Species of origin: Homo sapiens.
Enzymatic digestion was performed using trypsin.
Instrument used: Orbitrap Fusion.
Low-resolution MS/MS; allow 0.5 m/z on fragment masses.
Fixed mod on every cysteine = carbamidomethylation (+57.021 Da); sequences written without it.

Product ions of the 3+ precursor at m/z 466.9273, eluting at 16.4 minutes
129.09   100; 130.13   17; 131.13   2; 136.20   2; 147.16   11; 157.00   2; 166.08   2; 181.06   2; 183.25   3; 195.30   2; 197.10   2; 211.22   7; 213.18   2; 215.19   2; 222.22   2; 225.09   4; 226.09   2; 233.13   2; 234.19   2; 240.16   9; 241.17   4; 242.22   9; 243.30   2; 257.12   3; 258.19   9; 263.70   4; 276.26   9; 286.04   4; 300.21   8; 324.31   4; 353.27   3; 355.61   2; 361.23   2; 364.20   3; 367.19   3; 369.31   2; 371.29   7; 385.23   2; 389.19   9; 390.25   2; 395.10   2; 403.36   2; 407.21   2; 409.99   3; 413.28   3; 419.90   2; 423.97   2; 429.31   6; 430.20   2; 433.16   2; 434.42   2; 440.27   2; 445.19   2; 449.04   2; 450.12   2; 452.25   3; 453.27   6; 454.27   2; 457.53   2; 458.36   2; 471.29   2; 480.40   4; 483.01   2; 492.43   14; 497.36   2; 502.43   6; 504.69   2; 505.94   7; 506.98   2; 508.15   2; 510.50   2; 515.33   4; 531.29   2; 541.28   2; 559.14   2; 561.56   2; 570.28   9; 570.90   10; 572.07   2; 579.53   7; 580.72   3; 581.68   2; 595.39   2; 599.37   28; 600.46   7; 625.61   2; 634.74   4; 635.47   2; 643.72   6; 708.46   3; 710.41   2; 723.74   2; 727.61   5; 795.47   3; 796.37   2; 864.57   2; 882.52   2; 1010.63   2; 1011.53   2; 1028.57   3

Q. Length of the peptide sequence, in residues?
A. Residue count: 12.

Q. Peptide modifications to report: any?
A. Yes, it has oxidation on M2.

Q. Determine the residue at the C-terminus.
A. K (lysine).

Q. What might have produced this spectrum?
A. LM[+15.9949]VHVIEATELK [90%]

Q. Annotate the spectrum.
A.
| m/z | ion |
|---|---|
| 129.09 | y1-H2O |
| 147.16 | y1 |
| 240.16 | b4-H2O^2+ |
| 242.22 | y2-H2O |
| 389.19 | y3 |
| 390.25 | y3 isotope |
| 505.94 | b9^2+ |
| 570.28 | b10^2+ or y10^2+ |

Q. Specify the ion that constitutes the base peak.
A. What appears at m/z 129.09 is y1-H2O, namely the last residue (K), charge 1+ after loss of water.

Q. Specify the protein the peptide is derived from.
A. Intersectin-2 (ITSN2, Q9NZM3), residues 1571 to 1582.

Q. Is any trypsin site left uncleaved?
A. Count: 0.